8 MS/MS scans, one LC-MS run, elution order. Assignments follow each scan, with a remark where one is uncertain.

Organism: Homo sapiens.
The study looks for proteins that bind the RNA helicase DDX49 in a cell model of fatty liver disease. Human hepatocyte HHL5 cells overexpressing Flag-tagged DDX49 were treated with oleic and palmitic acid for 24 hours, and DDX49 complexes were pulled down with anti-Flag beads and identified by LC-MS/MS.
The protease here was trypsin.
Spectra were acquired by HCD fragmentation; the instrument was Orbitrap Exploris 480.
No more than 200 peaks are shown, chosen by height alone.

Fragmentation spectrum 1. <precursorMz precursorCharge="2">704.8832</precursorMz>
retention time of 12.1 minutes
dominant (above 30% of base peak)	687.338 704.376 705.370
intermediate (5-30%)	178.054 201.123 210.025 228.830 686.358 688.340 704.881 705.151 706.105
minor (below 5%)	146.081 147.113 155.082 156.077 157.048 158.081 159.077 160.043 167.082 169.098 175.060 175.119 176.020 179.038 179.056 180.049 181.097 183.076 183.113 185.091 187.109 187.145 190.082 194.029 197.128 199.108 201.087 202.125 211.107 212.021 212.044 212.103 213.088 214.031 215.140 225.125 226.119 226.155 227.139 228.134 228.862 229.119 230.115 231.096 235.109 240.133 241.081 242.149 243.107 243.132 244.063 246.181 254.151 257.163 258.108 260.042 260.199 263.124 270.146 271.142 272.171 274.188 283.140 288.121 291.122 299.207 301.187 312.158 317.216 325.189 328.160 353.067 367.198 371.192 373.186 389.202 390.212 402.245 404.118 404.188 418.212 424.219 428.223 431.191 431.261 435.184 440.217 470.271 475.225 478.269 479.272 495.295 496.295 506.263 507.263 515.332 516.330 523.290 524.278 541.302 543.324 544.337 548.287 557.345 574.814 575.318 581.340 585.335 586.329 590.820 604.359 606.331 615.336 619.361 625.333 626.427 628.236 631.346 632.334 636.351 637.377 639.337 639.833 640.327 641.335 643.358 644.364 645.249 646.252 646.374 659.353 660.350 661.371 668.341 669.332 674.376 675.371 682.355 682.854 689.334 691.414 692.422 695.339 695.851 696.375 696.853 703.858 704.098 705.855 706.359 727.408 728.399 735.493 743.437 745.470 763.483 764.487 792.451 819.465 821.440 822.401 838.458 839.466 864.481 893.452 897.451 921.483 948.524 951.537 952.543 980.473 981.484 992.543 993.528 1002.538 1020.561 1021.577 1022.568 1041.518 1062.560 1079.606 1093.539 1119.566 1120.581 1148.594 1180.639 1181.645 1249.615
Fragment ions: y3+ +QEL at 389.202, y6+ +HGV at 682.355, y7+ +R at 838.458, y8+ +L at 951.537, y9+ +Q at 1079.606, y10+ +T at 1180.639, y10++ at 590.820, b2+ +EV at 229.119, b6+ at 727.408, b7+ +H at 864.481, b8+ +G at 921.483, b9+ +V at 1020.561, b10++ +Q at 574.814, b11++ +E at 639.337, y2-H2O+ at 243.132, y3-H2O+ at 371.192, y4-H2O+ at 470.271, y7-NH3+ at 821.440, y9-NH3+ at 1062.560, y11-H2O++ at 631.346, b2-H2O+ at 211.107, b3-H2O+ at 312.158, b4-H2O+ at 440.217, b7-NH3++ at 424.219, b9-H2O+ at 1002.538, a2+ at 201.123, prec-NH3++ at 696.375, prec++ at 704.881, a2+ isotope at 202.125, b10++ isotope at 575.318, b11++ isotope at 639.833, y7+ isotope at 839.466, y8+ isotope at 952.543, y10+ isotope at 1181.645
Proposed peptide: EVTQLRHGVQEL
Estimated probability: 90%
Monoisotopic mass: 1407.7470 Da | Share of listed intensity explained: 10%

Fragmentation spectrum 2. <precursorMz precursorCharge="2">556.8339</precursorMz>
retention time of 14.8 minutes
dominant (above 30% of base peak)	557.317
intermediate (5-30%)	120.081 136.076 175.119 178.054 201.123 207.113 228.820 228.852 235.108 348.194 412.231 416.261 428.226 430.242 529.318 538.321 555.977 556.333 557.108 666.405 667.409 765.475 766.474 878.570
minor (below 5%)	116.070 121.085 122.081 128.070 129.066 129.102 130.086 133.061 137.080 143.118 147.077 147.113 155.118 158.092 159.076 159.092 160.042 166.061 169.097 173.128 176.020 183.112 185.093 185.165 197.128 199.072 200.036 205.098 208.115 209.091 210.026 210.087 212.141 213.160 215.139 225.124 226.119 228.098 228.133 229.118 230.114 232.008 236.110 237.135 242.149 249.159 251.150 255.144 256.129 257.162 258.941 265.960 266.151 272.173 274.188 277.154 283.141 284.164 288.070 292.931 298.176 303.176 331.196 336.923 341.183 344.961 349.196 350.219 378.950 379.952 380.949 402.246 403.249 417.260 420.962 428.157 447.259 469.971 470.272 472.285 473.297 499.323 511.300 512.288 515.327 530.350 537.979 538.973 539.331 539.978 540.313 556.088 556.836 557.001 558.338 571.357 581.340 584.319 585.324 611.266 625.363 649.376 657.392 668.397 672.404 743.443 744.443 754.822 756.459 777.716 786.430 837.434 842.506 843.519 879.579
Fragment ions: y1+ +R at 175.119, y2+ +Q at 303.176, y3+ +I at 416.261, y5+ +HL at 666.405, y6+ +V at 765.475, b2+ +AY at 235.108, b3+ +L at 348.194, b4+ +V at 447.259, b5+ +H at 584.319, y1-NH3+ at 158.092, y5-NH3+ at 649.376, a2+ at 207.113, prec++ at 556.836, internal LVH at 350.219, imm. Y at 136.076, imm. Y isotope at 137.080, a2+ isotope at 208.115, b2+ isotope at 236.110, b3+ isotope at 349.196, b5+ isotope at 585.324, y5+ isotope at 667.409, y6+ isotope at 766.474
Proposed peptide: AYLVHLIQR
Estimated probability: 99%
Monoisotopic mass: 1111.6502 Da | Share of listed intensity explained: 27%

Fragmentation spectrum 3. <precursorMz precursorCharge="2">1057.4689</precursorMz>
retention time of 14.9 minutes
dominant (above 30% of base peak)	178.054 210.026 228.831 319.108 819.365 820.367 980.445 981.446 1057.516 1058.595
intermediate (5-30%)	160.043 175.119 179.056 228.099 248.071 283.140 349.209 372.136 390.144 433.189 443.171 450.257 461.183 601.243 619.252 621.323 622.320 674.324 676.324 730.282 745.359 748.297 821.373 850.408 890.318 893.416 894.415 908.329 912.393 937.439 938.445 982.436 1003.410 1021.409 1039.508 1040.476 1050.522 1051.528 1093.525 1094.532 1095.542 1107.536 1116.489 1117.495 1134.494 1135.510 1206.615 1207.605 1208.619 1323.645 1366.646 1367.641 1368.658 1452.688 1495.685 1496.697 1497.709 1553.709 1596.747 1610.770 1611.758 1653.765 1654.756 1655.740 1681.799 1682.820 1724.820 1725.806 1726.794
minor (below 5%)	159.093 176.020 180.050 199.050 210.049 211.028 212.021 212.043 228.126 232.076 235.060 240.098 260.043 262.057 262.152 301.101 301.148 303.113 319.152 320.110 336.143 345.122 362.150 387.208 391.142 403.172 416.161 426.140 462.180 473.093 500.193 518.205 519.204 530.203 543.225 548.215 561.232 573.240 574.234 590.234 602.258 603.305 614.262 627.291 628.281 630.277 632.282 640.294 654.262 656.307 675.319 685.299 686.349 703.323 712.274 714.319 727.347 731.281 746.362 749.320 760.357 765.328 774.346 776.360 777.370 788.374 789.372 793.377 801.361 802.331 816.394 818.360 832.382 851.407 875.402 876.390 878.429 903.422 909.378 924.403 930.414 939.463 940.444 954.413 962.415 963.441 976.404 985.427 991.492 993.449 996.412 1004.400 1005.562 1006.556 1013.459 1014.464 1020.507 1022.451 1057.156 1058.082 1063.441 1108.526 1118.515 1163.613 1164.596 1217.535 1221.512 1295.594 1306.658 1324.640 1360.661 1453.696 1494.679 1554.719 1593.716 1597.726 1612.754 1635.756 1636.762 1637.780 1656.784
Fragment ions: y9+ at 893.416, y10+ +S at 980.445, y11+ +I at 1093.525, y12+ +L at 1206.615, y13+ +C(cam) at 1366.646, y14+ +E at 1495.685, y15+ +T at 1596.747, y16+ +G at 1653.765, y17+ +A at 1724.820, b2+ +SC(cam) at 248.071, b3+ +A at 319.108, b4+ +A at 390.144, b5+ +A at 461.183, b6+ +G at 518.205, b7+ +T at 619.252, b8+ +E at 748.297, b9+ +C(cam) at 908.329, b10+ +L at 1021.409, b11+ +I at 1134.494, b12+ +S at 1221.512, y8-NH3+ at 819.365, y9-H2O+ at 875.402, y9-NH3+ at 876.390, y13-NH3++ at 675.319, y16-H2O+ at 1635.756, b3-H2O+ at 301.101, b4-H2O+ at 372.136, b5-H2O+ at 443.171, b6-H2O+ at 500.193, b7-H2O+ at 601.243, b8-H2O+ at 730.282, b9-H2O+ at 890.318, b10-H2O+ at 1003.410, b11-H2O+ at 1116.489, b18-NH3++ at 924.403, a4+ at 362.150, a5+ at 433.189, internal C(cam)A at 232.076, internal C(cam)AA at 303.113, internal C(cam)LI at 387.208, imm. W at 159.093, b3+ isotope at 320.110, b6+ isotope at 519.204, b8-H2O+ isotope at 731.281, y8-NH3+ isotope at 820.367, y8-NH3+ 2nd isotope at 821.373, y9+ isotope at 894.415, y10+ isotope at 981.446, y11+ isotope at 1094.532, y11+ 2nd isotope at 1095.542, b11-H2O+ isotope at 1117.495, y13+ isotope at 1367.641, y14+ isotope at 1496.697, y14+ 2nd isotope at 1497.709, y16-H2O+ isotope at 1636.762, y16+ isotope at 1654.756
Proposed peptide: SC(cam)AAAGTEC(cam)LISGWGNTKSSG
Estimated probability: 99%
Monoisotopic mass: 2112.9205 Da | Share of listed intensity explained: 40%

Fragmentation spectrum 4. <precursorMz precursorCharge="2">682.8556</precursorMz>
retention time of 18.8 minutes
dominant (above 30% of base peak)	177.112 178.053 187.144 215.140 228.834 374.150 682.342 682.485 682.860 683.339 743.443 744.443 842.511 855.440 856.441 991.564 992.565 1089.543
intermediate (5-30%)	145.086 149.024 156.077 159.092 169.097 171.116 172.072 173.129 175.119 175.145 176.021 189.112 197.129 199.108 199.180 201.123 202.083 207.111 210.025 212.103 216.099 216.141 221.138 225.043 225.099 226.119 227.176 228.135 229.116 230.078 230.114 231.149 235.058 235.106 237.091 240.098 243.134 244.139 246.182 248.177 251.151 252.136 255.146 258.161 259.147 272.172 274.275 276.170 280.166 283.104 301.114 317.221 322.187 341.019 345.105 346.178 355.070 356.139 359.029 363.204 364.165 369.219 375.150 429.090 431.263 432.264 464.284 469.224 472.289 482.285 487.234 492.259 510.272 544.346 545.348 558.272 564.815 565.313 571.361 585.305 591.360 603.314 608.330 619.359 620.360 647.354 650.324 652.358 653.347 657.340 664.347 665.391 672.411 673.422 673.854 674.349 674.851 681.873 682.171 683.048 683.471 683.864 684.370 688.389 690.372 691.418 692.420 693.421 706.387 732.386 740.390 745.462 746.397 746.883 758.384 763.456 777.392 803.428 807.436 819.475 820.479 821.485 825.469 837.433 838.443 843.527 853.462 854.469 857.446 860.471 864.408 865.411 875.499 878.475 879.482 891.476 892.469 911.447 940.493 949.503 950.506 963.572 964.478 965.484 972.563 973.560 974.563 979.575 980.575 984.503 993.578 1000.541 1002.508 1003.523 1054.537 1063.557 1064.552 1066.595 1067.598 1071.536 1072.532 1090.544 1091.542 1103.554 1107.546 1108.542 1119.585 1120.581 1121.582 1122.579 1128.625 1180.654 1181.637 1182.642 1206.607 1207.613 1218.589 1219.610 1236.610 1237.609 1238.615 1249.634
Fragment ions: y2+ +SM at 237.091, y3+ +H at 374.150, y4+ +L at 487.234, y5+ +A at 558.272, y6+ +V at 657.340, y7+ +T at 758.384, y8+ +P at 855.440, y9+ +F at 1002.508, y10+ +S at 1089.543, y11+ +F at 1236.610, b2+ +KF at 276.170, b3+ +S at 363.204, b4+ +F at 510.272, b7+ +PTV at 807.436, b8+ +A at 878.475, b9+ +L at 991.564, b10+ +H at 1128.625, b10++ at 564.815, b11++ +S at 608.330, y3-H2O+ at 356.139, y4-H2O+ at 469.224, y8-H2O+ at 837.433, y9-H2O+ at 984.503, y10-H2O+ at 1071.536, y11-H2O+ at 1218.589, b2-H2O+ at 258.161, b2-NH3+ at 259.147, b3-NH3+ at 346.178, b4-H2O+ at 492.259, b8-H2O+ at 860.471, a2+ at 248.177, a9+ at 963.572, prec-H2O++ at 673.854, prec-NH3++ at 674.349, prec++ at 682.860, internal ALH at 322.187, internal PTVALH at 619.359, y3+ isotope at 375.150, b10++ isotope at 565.313, internal PTVALH isotope at 620.360, prec-NH3++ isotope at 674.851, y8-H2O+ isotope at 838.443, y8+ isotope at 856.441, y8+ 2nd isotope at 857.446, b8+ isotope at 879.482, b9+ isotope at 992.565, y10-H2O+ isotope at 1072.532, y10+ isotope at 1090.544, y10+ 2nd isotope at 1091.542, y11+ isotope at 1237.609, y11+ 2nd isotope at 1238.615
Proposed peptide: KFSFPTVALHSM
Estimated probability: 99%
Monoisotopic mass: 1363.6958 Da | Share of listed intensity explained: 31%

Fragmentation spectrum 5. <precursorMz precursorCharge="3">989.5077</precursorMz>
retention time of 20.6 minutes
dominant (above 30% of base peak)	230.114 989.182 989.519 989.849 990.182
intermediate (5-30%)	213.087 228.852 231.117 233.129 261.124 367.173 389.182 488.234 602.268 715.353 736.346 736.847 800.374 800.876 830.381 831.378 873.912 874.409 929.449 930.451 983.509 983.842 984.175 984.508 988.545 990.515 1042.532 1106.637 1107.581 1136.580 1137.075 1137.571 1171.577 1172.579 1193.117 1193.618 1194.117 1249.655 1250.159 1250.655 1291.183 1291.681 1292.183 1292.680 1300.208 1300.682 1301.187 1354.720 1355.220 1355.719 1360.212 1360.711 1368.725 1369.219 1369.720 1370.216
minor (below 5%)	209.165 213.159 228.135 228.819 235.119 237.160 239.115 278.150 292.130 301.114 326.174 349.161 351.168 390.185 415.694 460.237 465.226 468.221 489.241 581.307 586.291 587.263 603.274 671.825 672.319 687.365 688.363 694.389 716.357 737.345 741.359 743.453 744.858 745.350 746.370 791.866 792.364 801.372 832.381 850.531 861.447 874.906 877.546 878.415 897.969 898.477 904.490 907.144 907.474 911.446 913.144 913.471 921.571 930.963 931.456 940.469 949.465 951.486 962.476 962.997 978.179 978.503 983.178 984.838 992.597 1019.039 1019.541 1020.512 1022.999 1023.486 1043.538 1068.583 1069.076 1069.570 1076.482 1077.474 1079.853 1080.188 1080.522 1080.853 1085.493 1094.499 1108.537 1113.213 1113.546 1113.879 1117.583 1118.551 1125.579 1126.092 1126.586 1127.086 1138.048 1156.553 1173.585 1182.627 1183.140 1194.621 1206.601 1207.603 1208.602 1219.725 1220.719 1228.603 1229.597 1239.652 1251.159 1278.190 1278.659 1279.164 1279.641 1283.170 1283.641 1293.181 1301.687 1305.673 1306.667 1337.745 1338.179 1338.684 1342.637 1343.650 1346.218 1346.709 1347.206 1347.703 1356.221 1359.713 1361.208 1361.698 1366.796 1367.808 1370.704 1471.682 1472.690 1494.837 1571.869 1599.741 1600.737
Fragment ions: y14++ at 715.353, y17++ +PRL at 898.477, b11+ at 1171.577, b11++ at 586.291, b17++ at 897.969, b21++ at 1118.551, y24-H2O++ at 1239.652, b13-CH4SO+ at 1360.711, prec-H2O+++ at 983.509, prec-H2O+++ isotope at 983.842, prec-H2O+++ 2nd isotope at 984.175, prec-H2O+++ 3rd isotope at 984.508, b11+ isotope at 1172.579, b11+ 2nd isotope at 1173.585
Proposed peptide: C(cam)RGPLAM(ox)GLAQPRLLSGPSQESPQ(deam)TLGK
Estimated probability: 15%
Other candidates: ADPVAGIAGSAAKSVRPFRSSEAYVEAMK picked at isotope +1 (10%); anything else (75%)

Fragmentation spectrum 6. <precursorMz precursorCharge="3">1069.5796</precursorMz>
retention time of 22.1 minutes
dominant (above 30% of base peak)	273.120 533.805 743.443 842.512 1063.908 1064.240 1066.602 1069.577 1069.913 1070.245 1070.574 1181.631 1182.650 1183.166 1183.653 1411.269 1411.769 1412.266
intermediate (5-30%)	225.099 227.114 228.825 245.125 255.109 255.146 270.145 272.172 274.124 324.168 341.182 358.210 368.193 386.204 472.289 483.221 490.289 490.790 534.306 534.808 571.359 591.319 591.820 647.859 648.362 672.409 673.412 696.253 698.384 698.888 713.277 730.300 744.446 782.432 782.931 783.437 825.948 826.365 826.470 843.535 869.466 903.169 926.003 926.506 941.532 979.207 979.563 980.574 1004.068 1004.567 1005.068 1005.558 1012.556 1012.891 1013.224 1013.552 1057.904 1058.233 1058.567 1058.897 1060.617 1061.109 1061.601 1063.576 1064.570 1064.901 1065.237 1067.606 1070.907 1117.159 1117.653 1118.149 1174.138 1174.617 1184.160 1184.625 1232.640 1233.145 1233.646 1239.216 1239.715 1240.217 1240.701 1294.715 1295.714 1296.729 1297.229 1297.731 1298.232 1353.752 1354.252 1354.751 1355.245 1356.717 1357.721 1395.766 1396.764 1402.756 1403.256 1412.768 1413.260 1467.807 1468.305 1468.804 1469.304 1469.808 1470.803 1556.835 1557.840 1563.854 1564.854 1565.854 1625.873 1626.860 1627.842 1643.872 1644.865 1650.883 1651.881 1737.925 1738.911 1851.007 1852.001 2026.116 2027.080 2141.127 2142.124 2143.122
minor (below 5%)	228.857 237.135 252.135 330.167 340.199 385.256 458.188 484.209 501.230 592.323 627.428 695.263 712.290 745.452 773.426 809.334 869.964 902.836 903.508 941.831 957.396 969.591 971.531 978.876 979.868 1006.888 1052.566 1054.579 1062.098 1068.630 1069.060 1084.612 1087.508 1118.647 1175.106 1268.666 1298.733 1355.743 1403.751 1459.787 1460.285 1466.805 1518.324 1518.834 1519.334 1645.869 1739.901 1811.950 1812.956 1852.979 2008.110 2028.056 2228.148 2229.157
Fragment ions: y12+ at 1181.631, y13+ +L at 1294.715, y13++ at 647.859, y25++ at 1182.650, b5+ at 591.319, b13+ at 1356.717, y2-NH3+ at 245.125, y23-NH3++ at 1066.602, y25-NH3++ at 1174.138, b21-NH3+ at 2008.110, b21-H2O++ at 1004.068, prec-NH3+++ at 1063.576, b5+ isotope at 592.323, y13++ isotope at 648.362, b21-H2O++ isotope at 1004.567, b21-H2O++ 2nd isotope at 1005.068, prec-NH3+++ isotope at 1063.908, prec-NH3+++ 2nd isotope at 1064.240, prec-NH3+++ 3rd isotope at 1064.570, y13+ isotope at 1295.714, b13+ isotope at 1357.721
Proposed peptide: SLYNLGGHKSISVSVAGGALLGRALGGFGFGSR picked at isotope +1
Estimated probability: 45%
Other candidates: anything else (55%)

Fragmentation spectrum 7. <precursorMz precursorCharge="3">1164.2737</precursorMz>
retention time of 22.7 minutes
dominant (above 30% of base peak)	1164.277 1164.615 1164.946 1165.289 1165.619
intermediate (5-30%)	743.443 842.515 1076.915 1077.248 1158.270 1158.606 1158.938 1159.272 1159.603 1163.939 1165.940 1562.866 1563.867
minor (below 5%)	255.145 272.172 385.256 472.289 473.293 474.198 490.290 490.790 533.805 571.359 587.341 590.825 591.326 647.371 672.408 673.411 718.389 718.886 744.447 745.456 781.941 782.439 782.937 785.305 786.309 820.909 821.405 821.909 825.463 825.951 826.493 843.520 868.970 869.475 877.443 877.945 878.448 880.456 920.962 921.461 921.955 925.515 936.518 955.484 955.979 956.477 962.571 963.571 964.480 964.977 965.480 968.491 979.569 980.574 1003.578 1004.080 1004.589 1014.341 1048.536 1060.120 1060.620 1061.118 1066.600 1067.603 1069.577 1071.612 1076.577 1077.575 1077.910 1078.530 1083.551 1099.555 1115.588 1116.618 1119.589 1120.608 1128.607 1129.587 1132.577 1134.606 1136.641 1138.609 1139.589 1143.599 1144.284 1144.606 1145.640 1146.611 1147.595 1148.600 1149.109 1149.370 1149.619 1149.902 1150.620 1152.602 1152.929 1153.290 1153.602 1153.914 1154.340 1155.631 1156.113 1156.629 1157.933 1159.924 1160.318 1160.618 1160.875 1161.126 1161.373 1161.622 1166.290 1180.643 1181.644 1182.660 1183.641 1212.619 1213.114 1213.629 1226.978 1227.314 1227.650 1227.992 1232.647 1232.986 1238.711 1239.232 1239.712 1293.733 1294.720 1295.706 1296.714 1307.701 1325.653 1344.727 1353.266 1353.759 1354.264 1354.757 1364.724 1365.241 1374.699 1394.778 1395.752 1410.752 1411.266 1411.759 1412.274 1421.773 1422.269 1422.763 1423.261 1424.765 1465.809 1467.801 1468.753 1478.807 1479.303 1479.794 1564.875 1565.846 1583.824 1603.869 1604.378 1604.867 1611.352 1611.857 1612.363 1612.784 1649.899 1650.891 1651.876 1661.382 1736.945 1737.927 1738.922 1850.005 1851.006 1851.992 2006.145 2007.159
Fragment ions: y13+ at 1465.809, y14+ +P at 1562.866, y14++ at 781.941, y15+ +S at 1649.899, y15++ at 825.463, b22++ at 1147.595, y23-NH3++ at 1232.647, y27-NH3++ at 1468.753, prec-H2O+++ at 1157.933, prec-NH3+++ at 1158.270, prec+++ at 1163.939, y14++ isotope at 782.439, y14++ 2nd isotope at 782.937, prec-NH3+++ isotope at 1158.606, prec-NH3+++ 2nd isotope at 1158.938, prec-NH3+++ 3rd isotope at 1159.272, prec+++ isotope at 1164.277, prec+++ 2nd isotope at 1164.615, prec+++ 3rd isotope at 1164.946, y14+ isotope at 1563.867, y14+ 2nd isotope at 1564.875, y15+ isotope at 1650.891
Proposed peptide: GAGSYTIM(ox)VLFADQATPTSPIRVKVEPSHDASK picked at isotope +1
Estimated probability: 30%
Other candidates: NVAVSFAETVKSSAPIFTVIM(ox)SRMILGEYTGR (5%); anything else (65%)
Another sequence also explains some of the peaks.

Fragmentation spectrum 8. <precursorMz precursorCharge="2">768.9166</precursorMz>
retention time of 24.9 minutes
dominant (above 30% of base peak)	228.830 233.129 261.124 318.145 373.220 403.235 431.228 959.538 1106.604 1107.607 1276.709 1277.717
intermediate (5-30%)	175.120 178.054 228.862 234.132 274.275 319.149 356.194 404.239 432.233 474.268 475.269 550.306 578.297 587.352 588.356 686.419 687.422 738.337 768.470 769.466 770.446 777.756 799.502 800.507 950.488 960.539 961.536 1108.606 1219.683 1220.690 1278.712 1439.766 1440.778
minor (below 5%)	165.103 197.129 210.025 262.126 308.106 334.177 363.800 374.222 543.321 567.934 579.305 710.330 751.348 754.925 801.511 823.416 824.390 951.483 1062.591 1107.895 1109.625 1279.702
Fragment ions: y1+ +R at 175.120, y3+ +PT at 373.220, y4+ +T at 474.268, y5+ +L at 587.352, y6+ +V at 686.419, y7+ +L at 799.502, y8+ +C(cam) at 959.538, y9+ +F at 1106.604, y10+ +I at 1219.683, y11+ +G at 1276.709, y12+ +Y at 1439.766, b2+ +PY at 261.124, b3+ +G at 318.145, b4+ +I at 431.228, b5+ +F at 578.297, b6+ +C(cam) at 738.337, b8+ +LV at 950.488, y3-NH3+ at 356.194, a2+ at 233.129, a4+ at 403.235, a5+ at 550.306, a6+ at 710.330, internal FC(cam) at 308.106, internal YGI at 334.177, a2+ isotope at 234.132, b2+ isotope at 262.126, b3+ isotope at 319.149, y3+ isotope at 374.222, a4+ isotope at 404.239, b4+ isotope at 432.233, y4+ isotope at 475.269, b5+ isotope at 579.305, y5+ isotope at 588.356, y6+ isotope at 687.422, y7+ isotope at 800.507, y7+ 2nd isotope at 801.511, b8+ isotope at 951.483, y8+ isotope at 960.539, y8+ 2nd isotope at 961.536, y9+ isotope at 1107.607, y9+ 2nd isotope at 1108.606, y10+ isotope at 1220.690, y11+ isotope at 1277.717, y11+ 2nd isotope at 1278.712, y12+ isotope at 1440.778
Proposed peptide: PYGIFC(cam)LVLTPTR
Estimated probability: 99%
Monoisotopic mass: 1535.8170 Da | Share of listed intensity explained: 82%